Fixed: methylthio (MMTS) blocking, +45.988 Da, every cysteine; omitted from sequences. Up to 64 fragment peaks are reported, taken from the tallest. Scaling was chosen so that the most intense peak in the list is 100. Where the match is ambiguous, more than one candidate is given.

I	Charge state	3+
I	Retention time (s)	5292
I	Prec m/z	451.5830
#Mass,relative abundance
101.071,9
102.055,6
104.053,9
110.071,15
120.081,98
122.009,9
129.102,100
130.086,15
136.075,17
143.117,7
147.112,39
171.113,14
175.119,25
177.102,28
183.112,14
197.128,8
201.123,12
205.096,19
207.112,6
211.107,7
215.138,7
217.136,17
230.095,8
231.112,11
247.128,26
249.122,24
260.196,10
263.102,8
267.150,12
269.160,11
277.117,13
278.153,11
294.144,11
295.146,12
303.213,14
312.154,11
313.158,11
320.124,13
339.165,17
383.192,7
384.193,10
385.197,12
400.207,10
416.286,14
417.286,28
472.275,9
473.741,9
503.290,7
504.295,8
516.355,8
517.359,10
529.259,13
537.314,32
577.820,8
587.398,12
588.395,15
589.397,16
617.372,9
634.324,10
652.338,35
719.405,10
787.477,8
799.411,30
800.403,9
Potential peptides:
#1 TPGGAHTLNILMK (prob. 90%)
PTMs: none; Molecular formula: C59H101N17O17S; Matched intensity: 21%
Labelled peaks: 104.053: immonium M | 110.071: immonium H | 129.102: y1-H2O | 130.086: y1-NH3 | 147.112: y1 | 171.113: a2 | 278.153: y2 | 384.193: b5 | 577.820: y11 2+

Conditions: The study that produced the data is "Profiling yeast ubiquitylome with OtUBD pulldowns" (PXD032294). The biological source of the sample is Saccharomyces cerevisiae. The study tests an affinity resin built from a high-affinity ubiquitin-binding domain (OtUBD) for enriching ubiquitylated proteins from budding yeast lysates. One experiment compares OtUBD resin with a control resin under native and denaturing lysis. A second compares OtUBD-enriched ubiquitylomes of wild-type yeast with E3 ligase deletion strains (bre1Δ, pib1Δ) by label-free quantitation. Sample conditions: material: whole cell lysate, affinity pulldown eluate; medium: YPD; time: mid-exponential phase. Digestion protease: trypsin. MS used: Q Exactive.